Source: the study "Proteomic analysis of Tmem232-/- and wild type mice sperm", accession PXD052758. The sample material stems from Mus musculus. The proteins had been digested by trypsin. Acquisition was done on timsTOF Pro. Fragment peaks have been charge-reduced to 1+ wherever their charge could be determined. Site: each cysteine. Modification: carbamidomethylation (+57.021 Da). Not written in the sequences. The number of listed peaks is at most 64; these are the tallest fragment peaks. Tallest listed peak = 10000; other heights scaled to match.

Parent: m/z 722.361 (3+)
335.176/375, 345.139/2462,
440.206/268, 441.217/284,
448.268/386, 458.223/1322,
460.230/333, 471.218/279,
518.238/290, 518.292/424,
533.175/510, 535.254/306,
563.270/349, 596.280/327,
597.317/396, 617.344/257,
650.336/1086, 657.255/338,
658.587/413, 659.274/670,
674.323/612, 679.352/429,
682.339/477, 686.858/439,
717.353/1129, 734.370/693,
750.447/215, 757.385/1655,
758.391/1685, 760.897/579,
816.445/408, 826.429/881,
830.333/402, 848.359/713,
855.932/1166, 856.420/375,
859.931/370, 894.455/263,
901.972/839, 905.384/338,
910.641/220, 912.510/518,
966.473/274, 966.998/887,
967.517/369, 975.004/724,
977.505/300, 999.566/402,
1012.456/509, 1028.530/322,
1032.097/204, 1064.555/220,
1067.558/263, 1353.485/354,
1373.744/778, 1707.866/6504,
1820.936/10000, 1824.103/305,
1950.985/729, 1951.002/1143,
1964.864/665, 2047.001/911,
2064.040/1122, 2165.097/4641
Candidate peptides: no confident match
Neutral mass: 2164.061 Da